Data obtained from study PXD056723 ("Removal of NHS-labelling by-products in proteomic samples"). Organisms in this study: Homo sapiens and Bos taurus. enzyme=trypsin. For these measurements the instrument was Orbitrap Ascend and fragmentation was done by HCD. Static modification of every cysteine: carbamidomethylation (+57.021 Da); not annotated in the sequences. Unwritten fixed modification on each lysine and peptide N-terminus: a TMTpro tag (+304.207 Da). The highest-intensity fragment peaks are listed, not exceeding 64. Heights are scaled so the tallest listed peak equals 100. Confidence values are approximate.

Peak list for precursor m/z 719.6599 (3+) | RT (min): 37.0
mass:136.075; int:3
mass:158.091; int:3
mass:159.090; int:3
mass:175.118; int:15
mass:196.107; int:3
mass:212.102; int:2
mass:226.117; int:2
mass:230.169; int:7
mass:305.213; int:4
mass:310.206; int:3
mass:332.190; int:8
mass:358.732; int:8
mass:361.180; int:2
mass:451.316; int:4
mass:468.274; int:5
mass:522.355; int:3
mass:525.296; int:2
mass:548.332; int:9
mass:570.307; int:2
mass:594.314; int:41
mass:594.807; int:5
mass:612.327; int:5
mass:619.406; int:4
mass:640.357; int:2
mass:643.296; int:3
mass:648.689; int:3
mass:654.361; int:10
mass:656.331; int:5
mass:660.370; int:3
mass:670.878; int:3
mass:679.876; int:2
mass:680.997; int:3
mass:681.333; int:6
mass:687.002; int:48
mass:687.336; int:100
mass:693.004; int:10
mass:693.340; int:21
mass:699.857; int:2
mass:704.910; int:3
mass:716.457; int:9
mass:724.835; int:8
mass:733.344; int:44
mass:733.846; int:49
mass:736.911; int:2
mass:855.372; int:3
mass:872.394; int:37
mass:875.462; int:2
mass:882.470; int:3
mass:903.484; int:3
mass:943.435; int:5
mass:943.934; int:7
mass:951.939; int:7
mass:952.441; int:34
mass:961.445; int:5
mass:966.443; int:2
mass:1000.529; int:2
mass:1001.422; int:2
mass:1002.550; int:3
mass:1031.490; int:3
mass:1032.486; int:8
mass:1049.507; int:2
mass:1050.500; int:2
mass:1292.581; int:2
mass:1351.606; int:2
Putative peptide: YGS[+79.9663]PPQRDPNWNGER (0.99)
PTMs: phosphorylation on S3 | Explained intensity: 61% | Backbone bonds with an ion: 6 of 14 | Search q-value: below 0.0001
Matched peaks: 175.118 [y1 +R], 361.180 [y3 +GE], 872.394 [y7], 733.344 [y12²⁺], 468.274 [b1 +Y], 525.296 [b2 +G], 643.296 [b8²⁺], 158.091 [y1-NH3], 855.372 [y7-NH3], 1351.606 [y11-NH3], 724.835 [y12-NH3²⁺], 594.314 [b3-H3PO4], 699.857 [b10-H3PO4²⁺], 687.002 [parent-H3PO4³⁺], 136.075 [Imm-Y], 159.090 [Imm-W], 305.213 [tag ion], 687.336 [parent-H3PO4³⁺ 13C], 733.846 [y12²⁺ 13C]